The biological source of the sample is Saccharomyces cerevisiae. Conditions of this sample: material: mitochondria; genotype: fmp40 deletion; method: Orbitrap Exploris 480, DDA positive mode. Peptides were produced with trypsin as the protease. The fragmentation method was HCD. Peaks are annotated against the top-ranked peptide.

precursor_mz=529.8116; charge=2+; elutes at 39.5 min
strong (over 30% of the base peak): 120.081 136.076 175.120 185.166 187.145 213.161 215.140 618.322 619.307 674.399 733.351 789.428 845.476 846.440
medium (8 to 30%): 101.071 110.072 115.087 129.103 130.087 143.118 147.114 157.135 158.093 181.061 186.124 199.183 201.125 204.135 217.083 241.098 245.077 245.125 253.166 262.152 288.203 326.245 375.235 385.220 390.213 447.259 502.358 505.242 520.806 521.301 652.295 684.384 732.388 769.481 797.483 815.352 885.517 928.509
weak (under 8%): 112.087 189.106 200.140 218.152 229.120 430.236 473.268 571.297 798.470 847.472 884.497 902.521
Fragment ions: y1 +R (175.120), y2 +S (262.152), y3 +I (375.235), y5 +WL (674.399), y6 +D (789.428), y7(2+) +R (473.268), b3 +IRD (385.220), b4 +W (571.297), b5 +L (684.384), b7 +IS (884.497), y1-NH3 (158.093), y2-NH3 (245.125), y7-NH3 (928.509), b2-NH3 (253.166), prec-H2O(2+) (520.806), prec-NH3(2+) (521.301), imm R-NH3 (112.087)
Peptide: IRDWLISR
Est. probability: 0.99
Monoisotopic mass: 1057.6033 Da | Bonds covered: 7 of 7 | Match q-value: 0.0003 | Precursor neutral mass: 1057.609 Da